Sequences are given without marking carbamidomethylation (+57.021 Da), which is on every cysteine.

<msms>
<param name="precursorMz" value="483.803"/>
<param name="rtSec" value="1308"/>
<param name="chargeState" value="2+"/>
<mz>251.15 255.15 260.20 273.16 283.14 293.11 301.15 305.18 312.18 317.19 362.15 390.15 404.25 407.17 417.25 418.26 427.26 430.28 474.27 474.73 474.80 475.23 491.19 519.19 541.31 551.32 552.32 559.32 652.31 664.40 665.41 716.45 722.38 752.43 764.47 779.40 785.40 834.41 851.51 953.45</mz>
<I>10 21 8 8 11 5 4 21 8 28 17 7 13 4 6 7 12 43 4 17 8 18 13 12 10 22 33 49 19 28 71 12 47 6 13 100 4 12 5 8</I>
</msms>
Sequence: IHTLLELK (90%)
Mods: none; Molecular formula: C45H79N11O12; Monoisotopic mass: 965.5910 Da; Matched intensity: 8%; Protein: histidine kinase (MXAN_5715, Q1D0H0); Position in protein: 136-143; Organism: Myxococcus xanthus; Observed mass: 965.591 Da; Order not shown by the fragments: T3-E6, L7-K8
Assignments: 251.15 b2 | 260.20 y2 | 418.26 y7-H2O(2+) | 427.26 y7(2+) | 474.80 precursor-H2O(2+) | 716.45 y6
Likely interfering peptide: GGSVLFVGTK [z=2] - 301.15 b4 | 305.18 y3 | 404.25 y4 | 551.32 y5 | 664.40 y6

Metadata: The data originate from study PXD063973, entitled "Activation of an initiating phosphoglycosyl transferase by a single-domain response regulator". Material from Myxococcus xanthus DK 1622 was analysed. Conditions of this sample: strain: DK1622 background; material: cells. Enzyme used for proteolysis: trypsin. Instrument: Orbitrap Exploris 480, HCD.